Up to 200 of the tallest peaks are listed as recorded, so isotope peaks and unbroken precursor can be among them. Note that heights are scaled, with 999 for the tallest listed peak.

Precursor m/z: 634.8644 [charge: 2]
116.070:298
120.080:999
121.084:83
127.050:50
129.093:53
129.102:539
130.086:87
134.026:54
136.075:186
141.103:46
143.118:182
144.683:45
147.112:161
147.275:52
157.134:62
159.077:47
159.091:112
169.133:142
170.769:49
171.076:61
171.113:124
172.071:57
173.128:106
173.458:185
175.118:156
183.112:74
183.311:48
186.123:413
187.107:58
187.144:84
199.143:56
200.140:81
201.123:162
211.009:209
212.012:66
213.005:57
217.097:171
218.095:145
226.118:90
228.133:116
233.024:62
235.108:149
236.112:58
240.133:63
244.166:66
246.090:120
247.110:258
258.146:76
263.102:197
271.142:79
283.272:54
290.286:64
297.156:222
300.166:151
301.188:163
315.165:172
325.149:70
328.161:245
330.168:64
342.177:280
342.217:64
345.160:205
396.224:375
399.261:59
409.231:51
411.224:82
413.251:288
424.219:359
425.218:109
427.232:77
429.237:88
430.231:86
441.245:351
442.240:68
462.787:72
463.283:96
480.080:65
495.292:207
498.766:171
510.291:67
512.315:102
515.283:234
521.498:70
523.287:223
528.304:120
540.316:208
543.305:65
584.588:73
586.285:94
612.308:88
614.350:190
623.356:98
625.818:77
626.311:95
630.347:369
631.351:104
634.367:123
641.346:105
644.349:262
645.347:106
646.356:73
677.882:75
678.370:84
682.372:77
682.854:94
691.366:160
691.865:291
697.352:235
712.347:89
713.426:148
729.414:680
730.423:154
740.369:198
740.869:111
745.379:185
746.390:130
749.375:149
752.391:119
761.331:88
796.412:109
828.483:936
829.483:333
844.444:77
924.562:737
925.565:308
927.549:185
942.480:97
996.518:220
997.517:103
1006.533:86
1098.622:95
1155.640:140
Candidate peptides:
1. LGGNVVVSLEGKP | 99%
Share of listed intensity explained: 33% | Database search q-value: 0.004 | From protein: Cofilin-2 (CFL2, Q5G6V9) | Location: 153-165 | Protein's organism: Sus scrofa | Neutral mass: 1267.714 Da
Peak labels: 116.070 = y1, 143.118 = a2, 171.113 = b2, 200.140 = a3, 228.133 = b3, 244.166 = y2, 271.142 = int GNV, 297.156 = int EGK-H2O, 301.188 = y3, 315.165 = int EGK, 325.149 = b4-NH3, 328.161 = int GGNV, 330.168 = int SLE, 342.177 = b4, 399.261 = int VVSL, 413.251 = a5, 424.219 = b5-NH3, 429.237 = int VSLE, 430.231 = y4, 441.245 = b5, 523.287 = b6-NH3, 540.316 = b6, 543.305 = y5, 630.347 = y6, 631.351 = y6 13C, 729.414 = y7, 730.423 = y7 13C, 828.483 = y8, 829.483 = y8 13C, 927.549 = y9, 1098.622 = y11, 1155.640 = y12

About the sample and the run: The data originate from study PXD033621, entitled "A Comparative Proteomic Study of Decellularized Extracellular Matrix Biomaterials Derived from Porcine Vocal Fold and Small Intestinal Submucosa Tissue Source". The sample material stems from Sus scrofa. Sample details: material: vocal fold; treatment: native (not decellularized). Enzymatic digestion was performed using trypsin. Mass spectrometer used: Orbitrap Fusion.